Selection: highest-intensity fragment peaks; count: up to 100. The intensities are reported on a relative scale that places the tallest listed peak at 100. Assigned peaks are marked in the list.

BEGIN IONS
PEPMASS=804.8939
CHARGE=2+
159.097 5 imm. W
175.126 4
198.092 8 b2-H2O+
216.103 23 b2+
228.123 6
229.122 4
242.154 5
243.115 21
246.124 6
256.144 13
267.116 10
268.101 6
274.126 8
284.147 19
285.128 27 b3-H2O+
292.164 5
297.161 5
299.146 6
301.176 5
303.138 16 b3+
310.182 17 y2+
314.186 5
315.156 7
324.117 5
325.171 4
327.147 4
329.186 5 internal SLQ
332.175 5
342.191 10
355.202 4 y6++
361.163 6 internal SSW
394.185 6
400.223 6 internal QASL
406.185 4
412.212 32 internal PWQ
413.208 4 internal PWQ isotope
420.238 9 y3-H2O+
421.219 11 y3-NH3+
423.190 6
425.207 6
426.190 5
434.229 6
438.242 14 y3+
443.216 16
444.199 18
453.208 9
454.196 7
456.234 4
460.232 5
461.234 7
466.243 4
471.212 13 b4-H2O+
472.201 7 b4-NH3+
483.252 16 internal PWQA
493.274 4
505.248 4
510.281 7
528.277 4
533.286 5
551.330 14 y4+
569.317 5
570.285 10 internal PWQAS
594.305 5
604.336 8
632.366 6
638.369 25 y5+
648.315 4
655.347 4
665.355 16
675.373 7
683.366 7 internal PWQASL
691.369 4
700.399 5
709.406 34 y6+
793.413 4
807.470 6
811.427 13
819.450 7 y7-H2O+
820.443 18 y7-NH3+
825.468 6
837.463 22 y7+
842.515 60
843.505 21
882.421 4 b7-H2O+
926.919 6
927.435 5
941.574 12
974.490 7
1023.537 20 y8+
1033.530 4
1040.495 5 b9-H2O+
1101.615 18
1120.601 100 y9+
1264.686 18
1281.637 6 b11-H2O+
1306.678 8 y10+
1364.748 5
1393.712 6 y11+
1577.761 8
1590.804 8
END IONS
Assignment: QSSWPWQASLQYK
ID confidence: very high, 99%
Modifications: none | Theoretical neutral mass: 1607.7732 Da | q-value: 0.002 | Observed mass: 1607.773 Da | Order taken from the database: Q1-S2, Y12-K13

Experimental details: The sample originates from Sparus aurata. Recorded for this sample: material: liver (pool of three fish); time: t0 (start, 18 °C); medium: experimental feed formulation; setting: recirculating aquaculture system tanks; extract: urea/thiourea/CHAPS protein extract, filter-aided tryptic digest. The proteins were cleaved with trypsin. Spectra were acquired on Q-Tof Ultima.